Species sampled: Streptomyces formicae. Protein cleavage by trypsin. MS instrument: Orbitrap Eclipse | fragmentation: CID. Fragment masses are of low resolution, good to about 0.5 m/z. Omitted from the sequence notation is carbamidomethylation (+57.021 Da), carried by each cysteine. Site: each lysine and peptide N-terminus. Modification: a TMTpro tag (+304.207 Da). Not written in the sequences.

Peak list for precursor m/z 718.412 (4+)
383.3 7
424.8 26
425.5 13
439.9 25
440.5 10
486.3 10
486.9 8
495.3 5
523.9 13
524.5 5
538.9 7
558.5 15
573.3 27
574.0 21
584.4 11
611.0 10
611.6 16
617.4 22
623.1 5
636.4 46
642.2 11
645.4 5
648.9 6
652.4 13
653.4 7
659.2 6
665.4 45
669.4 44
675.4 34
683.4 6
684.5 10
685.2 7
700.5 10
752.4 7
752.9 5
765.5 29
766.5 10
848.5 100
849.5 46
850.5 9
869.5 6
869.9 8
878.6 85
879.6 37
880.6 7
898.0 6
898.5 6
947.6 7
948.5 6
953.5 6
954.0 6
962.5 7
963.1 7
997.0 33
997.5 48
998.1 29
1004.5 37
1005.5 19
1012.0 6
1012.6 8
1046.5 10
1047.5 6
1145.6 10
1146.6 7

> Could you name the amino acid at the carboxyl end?
R, arginine.

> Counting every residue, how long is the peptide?
Residue count: 24.

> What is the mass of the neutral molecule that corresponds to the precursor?
It comes to 2869.619 Da, via (m/z − 1.00728) × 4.

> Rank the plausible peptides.
#1 ISFLLPTGYAPTTTVGVPVQTFTR, highly likely

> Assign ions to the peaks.
424.8 is y7 2+; 439.9 is b5 2+; 652.4 is b3 or y5; 684.5 is b10 2+; 752.4 is y14 2+; 765.5 is b4; 766.5 is b4 M+1; 848.5 is y7; 849.5 is y7 M+1; 869.5 is y16 2+; 878.6 is b5; 879.6 is b5 M+1; 898.0 is y17 2+; 947.6 is y8; 962.5 is b16 2+; 997.5 is y19 2+; 1004.5 is y9; 1005.5 is y9 M+1

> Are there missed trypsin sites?
None.

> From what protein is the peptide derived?
FAD-binding domain-containing protein (KY5_0682c, A0A291Q1T5), residues 100 to 123.